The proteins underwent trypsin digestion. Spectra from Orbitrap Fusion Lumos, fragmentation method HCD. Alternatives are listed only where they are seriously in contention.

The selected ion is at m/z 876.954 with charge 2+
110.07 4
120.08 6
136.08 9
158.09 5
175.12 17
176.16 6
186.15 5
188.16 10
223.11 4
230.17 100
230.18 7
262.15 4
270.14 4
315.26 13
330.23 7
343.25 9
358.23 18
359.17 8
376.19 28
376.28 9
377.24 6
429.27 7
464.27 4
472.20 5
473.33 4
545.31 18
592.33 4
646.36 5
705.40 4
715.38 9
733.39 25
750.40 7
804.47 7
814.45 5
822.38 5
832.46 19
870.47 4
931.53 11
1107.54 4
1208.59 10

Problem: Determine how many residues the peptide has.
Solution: Residue count: 14.

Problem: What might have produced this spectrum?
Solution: (tmt)-ISDTSVVLSMDNSR
Conf.: 99%

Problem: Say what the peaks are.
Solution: y1+ at 175.12, y2+ at 262.15, y3+ at 376.19, y7+ at 822.38, y10+ at 1107.54, y11+ at 1208.59, b1+ at 343.25, b3+ at 545.31, b4+ at 646.36, b5+ at 733.39, b6+ at 832.46, b7+ at 931.53, y1-NH3+ at 158.09, y3-NH3+ at 359.17, b5-H2O+ at 715.38, b6-H2O+ at 814.45, a1+ at 315.26, a5+ at 705.40, a6+ at 804.47, whole tag at 230.17

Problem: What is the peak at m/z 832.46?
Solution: Peak at m/z 832.46, assigned b6+: the first 6 residues (ISDTSV), charge 1+.

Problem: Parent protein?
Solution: Keratin, type II cytoskeletal 8 (KRT4, A0A8D0U081), residues 225 to 238 (not unique: other genes encoding it, 12).

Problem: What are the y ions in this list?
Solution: y1, y2, y3, y7, y10 and y11.

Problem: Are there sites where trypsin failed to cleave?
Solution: No missed sites.